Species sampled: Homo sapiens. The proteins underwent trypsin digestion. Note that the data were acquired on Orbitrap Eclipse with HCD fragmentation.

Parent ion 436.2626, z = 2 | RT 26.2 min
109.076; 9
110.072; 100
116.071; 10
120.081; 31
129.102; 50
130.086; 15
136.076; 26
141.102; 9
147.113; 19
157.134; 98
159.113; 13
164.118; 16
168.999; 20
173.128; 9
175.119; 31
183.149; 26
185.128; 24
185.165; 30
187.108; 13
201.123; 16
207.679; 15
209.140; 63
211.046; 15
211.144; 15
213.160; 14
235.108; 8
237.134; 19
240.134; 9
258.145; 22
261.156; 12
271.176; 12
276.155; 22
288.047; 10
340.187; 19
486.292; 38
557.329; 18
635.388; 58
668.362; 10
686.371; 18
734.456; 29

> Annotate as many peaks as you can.
y1	175.119
y5	635.388
y6	734.456
b2	237.134
y2-NH3	271.176
a2	209.140
Imm-H	110.072
Imm-Y	136.076

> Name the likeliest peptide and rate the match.
* HVAYIIR, probable, 90%

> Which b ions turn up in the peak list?
b2.

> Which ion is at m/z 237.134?
The peak at m/z 237.134 is assigned to b2, which represents the first 2 residues (HV), charge 1+.